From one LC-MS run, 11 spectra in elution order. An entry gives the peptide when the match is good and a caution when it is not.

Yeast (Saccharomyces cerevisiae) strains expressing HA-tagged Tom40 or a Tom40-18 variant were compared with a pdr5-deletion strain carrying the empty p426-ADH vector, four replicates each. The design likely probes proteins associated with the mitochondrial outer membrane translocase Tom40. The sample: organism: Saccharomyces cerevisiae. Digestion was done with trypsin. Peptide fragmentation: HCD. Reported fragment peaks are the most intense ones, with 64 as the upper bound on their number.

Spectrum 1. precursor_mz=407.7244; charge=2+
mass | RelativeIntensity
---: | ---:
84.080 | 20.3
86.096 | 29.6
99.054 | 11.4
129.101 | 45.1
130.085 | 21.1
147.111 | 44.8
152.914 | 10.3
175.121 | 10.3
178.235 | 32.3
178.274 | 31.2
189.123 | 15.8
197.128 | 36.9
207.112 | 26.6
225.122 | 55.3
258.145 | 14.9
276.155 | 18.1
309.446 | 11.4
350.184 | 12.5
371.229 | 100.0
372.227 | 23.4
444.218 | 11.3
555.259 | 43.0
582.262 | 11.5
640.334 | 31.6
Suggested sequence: unidentified

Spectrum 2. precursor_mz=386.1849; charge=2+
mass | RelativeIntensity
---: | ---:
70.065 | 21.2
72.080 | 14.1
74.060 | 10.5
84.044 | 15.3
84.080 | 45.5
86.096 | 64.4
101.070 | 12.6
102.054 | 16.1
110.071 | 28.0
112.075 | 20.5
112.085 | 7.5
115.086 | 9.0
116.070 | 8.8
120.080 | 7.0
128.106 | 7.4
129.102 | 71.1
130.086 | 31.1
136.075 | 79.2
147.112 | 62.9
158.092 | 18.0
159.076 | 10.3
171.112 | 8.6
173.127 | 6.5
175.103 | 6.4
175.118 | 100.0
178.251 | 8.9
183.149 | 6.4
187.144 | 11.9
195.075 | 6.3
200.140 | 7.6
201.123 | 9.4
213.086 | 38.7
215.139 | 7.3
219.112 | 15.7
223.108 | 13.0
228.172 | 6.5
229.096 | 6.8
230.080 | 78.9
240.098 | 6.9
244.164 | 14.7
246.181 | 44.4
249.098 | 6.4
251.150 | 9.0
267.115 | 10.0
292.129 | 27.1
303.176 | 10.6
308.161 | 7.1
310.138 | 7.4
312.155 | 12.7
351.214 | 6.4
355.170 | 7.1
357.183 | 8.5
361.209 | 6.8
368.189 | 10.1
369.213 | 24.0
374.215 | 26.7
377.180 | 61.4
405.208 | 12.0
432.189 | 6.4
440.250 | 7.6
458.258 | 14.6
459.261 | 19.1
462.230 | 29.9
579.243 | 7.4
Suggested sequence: no confident match

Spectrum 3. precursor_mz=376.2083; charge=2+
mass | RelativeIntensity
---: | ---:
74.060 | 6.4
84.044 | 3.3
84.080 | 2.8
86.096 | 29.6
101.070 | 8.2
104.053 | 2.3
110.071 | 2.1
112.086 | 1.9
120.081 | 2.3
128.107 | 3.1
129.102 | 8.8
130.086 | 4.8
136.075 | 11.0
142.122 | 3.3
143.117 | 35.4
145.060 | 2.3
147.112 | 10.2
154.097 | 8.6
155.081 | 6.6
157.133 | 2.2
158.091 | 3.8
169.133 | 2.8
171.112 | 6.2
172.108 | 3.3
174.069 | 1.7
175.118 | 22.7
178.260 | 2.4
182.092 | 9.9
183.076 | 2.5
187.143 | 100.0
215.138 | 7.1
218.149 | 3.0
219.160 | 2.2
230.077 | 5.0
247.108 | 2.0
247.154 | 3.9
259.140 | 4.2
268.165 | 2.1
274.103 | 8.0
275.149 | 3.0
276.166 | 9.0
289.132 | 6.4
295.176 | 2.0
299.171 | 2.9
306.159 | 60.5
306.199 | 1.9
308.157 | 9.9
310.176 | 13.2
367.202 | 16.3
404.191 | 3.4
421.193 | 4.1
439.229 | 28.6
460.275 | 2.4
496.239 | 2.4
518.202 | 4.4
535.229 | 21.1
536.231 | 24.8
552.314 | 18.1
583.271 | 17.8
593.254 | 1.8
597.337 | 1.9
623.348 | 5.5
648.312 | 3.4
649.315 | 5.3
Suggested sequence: unassigned

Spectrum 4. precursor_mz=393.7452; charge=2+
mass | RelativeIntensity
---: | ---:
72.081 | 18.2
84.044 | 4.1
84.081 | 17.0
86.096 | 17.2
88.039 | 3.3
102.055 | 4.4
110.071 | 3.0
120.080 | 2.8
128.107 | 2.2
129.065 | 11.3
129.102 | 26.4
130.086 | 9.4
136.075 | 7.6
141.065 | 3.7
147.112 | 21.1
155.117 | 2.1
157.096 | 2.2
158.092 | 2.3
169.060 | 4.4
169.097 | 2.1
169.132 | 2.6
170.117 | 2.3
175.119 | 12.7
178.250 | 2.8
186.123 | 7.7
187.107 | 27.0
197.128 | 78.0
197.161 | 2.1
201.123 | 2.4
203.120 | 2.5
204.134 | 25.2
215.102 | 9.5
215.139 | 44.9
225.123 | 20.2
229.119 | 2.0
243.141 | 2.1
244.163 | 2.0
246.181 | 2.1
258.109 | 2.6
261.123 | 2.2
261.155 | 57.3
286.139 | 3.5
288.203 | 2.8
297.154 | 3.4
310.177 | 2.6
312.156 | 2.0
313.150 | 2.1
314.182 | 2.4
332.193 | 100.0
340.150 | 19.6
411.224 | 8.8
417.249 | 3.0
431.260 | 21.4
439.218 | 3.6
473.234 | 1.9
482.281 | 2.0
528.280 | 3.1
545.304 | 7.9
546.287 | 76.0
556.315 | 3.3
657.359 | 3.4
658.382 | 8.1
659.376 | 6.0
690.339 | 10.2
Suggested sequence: KIGALER
Estimated confidence: outside chance, 35%
Competing matches: KLEAGIR, outside chance, 25%
More than one peptide fits the precursor and some of the fragments.
Labelled peaks, taking the likeliest candidate: 175.119 -> y1, 417.249 -> y3, 545.304 -> y5, 658.382 -> y6, 158.092 -> y1-NH3, 528.280 -> y5-NH3, 84.044 -> immonium E-H2O, 84.081 -> immonium K-NH3, 86.096 -> immonium L/I, 102.055 -> immonium E

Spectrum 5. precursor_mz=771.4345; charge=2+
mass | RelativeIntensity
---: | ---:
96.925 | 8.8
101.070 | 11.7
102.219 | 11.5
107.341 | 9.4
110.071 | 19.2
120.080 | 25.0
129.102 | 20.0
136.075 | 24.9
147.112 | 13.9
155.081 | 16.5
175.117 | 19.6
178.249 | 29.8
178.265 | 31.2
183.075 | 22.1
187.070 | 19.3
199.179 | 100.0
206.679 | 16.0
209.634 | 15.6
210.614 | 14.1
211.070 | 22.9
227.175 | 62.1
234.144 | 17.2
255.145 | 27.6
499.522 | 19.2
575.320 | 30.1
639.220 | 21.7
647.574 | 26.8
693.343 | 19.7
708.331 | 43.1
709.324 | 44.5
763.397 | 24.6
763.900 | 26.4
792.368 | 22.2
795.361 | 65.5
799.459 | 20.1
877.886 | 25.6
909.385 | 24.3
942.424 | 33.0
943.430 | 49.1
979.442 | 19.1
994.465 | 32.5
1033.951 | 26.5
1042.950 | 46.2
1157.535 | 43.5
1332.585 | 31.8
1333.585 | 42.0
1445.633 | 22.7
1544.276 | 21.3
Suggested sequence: none found

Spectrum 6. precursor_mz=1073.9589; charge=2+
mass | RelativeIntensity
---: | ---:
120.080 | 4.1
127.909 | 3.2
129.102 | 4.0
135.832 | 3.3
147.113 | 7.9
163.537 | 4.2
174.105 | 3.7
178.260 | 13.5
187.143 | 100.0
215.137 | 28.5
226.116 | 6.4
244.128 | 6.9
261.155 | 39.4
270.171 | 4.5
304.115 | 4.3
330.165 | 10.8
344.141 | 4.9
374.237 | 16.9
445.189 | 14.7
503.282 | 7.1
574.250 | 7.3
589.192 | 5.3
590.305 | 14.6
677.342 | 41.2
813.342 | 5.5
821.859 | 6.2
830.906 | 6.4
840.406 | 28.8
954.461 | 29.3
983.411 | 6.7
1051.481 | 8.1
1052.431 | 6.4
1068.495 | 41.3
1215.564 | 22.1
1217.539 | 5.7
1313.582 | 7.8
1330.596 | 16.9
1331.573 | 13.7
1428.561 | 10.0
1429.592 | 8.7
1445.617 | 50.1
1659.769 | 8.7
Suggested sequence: unidentified

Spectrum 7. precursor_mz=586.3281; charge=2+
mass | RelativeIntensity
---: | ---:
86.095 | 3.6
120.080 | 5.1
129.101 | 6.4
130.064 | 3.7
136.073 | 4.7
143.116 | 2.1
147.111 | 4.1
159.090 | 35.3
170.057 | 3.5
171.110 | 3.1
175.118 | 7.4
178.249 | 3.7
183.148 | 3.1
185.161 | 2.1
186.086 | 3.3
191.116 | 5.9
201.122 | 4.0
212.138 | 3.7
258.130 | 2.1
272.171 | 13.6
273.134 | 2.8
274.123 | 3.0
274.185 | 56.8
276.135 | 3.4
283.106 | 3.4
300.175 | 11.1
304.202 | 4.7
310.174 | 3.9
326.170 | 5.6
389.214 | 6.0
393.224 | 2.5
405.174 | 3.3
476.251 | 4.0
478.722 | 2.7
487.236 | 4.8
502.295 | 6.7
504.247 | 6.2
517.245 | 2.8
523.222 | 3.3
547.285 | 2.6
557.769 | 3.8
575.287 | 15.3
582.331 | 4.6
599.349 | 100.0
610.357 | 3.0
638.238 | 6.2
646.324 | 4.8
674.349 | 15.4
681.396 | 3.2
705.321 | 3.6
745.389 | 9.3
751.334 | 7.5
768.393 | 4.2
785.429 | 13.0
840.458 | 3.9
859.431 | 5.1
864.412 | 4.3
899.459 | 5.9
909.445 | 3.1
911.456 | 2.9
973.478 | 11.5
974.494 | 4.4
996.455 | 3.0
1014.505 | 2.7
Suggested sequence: no reliable match

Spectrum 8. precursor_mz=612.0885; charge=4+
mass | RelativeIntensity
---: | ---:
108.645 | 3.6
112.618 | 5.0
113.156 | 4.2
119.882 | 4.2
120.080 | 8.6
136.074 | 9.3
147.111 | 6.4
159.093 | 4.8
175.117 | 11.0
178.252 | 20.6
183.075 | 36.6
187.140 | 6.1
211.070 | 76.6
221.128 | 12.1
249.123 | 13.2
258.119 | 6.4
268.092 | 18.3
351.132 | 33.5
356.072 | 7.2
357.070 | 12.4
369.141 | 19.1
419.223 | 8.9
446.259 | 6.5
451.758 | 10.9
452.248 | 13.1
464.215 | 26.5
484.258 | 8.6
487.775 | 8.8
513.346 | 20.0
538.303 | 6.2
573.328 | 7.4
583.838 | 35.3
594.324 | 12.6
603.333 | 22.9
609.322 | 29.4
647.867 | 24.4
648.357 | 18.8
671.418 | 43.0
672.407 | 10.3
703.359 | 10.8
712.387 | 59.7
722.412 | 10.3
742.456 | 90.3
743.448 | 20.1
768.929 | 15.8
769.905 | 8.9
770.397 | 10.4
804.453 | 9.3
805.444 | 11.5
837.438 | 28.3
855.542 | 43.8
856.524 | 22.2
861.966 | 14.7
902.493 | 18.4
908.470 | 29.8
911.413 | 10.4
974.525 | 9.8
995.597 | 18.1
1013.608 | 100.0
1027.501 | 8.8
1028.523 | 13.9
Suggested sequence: no peptide assigned

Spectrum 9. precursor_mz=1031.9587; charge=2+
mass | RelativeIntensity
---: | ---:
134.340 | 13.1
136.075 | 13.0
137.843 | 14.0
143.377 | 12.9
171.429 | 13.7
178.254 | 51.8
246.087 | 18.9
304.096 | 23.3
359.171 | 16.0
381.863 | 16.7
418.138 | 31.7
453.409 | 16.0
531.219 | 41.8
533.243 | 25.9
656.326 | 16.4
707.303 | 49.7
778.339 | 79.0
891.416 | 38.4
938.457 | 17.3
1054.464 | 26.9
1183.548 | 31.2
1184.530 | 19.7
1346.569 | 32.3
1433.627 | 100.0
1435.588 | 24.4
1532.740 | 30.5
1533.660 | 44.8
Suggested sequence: DGMNLVSYEYIAC[+71.0371]QEEK
Estimated confidence: probable, 90%
Labelled peaks: 707.303 -> y5, 778.339 -> y6, 891.416 -> y7, 1183.548 -> y9, 1346.569 -> y10, 1433.627 -> y11, 304.096 -> b3, 418.138 -> b4, 531.219 -> b5, 359.171 -> int MNL, 136.075 -> immonium Y

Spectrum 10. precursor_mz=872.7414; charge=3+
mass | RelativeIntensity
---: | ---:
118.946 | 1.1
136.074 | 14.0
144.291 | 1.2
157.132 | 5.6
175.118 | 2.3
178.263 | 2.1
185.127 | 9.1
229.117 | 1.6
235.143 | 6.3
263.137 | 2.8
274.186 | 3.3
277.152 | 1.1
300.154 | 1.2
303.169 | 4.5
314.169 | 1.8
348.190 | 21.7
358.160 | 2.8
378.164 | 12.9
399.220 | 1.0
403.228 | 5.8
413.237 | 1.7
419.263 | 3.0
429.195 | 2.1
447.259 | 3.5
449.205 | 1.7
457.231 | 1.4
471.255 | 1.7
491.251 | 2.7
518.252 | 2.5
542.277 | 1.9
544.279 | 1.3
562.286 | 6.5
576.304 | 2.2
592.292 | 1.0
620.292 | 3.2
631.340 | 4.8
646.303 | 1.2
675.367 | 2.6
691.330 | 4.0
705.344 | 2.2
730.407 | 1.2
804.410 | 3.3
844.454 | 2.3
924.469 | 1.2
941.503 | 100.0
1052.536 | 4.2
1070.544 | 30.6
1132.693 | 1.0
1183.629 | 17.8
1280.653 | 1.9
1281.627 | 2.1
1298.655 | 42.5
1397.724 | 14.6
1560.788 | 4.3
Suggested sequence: unidentified

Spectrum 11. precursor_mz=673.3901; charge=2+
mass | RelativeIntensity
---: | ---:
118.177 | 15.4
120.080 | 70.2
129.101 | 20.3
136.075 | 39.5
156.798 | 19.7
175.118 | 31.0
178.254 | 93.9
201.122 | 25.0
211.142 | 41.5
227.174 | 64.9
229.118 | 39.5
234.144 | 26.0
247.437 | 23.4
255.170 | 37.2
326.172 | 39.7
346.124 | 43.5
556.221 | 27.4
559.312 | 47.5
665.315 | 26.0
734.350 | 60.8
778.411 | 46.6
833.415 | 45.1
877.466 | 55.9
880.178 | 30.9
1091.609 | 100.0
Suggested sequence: no peptide assigned